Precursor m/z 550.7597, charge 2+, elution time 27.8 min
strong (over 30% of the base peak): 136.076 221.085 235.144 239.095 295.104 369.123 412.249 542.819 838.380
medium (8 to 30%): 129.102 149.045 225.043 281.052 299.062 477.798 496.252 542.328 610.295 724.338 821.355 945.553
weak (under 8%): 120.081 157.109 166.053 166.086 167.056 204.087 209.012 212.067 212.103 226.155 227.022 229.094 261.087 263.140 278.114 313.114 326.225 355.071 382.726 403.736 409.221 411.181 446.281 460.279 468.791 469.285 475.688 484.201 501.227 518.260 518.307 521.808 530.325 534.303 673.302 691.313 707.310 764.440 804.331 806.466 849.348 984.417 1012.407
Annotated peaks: y7 at 838.380, a2 at 235.144, Y immonium at 136.076, y6 at 724.338, y7-NH3 at 821.355, y5 at 610.295, y4 at 496.252, b2 at 263.140, y8-NH3 at 984.417, y3 at 409.221, y8++ at 501.227, y6-NH3 at 707.310, y1 at 166.086, F immonium at 120.081, y7-NH3++ at 411.181
Top hit: VYNNNSSRF
Confidence: near certain
Also possible: n/a
Mass error: +0.2 ppm
Bonds covered: 7 of 8
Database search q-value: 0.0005

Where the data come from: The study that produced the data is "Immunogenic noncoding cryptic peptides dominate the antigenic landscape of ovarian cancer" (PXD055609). Species sampled: Homo sapiens. Sample details: clinical group: metastatic ovarian cancer; extract: HLA class I immunopeptidome. No enzymatic digestion preceded the measurement of these peptides. Measured on Orbitrap Eclipse (HCD).